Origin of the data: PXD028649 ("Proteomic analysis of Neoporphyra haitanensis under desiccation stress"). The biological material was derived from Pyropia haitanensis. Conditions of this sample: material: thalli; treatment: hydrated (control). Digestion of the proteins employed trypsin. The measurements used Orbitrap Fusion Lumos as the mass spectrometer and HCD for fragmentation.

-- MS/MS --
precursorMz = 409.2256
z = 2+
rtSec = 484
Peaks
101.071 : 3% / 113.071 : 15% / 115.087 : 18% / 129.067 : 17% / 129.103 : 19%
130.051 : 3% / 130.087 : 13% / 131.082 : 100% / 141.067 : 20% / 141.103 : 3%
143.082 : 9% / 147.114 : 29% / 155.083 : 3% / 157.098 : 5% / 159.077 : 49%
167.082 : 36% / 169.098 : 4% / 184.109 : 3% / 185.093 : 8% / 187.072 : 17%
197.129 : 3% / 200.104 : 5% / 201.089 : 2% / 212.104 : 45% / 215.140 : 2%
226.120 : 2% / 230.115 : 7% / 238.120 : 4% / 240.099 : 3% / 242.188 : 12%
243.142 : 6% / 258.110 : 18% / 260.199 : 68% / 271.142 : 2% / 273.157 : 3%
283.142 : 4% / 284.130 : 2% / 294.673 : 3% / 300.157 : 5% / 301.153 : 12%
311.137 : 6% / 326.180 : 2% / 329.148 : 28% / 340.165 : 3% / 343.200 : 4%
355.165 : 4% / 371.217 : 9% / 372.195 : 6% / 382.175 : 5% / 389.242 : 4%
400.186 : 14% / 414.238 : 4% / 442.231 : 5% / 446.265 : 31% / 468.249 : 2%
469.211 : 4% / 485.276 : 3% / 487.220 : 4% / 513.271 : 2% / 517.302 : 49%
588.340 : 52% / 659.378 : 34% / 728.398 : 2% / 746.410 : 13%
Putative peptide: ASAAAGEIK (very strong)
PTMs: none | Chemical formula: C34H60N10O13 | Explained intensity: 80% | Bond coverage: 8 of 8
Fragment annotation: 101.071 is int. AG-CO, 115.087 is int. AA-CO, 129.067 is int. AG, 129.103 is y1-H2O, 130.087 is y1-NH3, 131.082 is a2, 141.067 is b2-H2O, 143.082 is int. AA, 147.114 is y1, 159.077 is b2, 187.072 is int. GE, 200.104 is int. AAG, 212.104 is b3-H2O, 230.115 is b3, 240.099 is int. AGE-H2O, 242.188 is y2-H2O, 258.110 is int. AGE, 260.199 is y2, 271.142 is int. AAAG, 273.157 is a4, 283.142 is b4-H2O, 294.673 is y6++, 300.157 is int. GEI, 301.153 is b4, 329.148 is int. AAGE, 389.242 is y3, 446.265 is y4, 517.302 is y5, 588.340 is y6, 659.378 is y7, 728.398 is y8-H2O, 746.410 is y8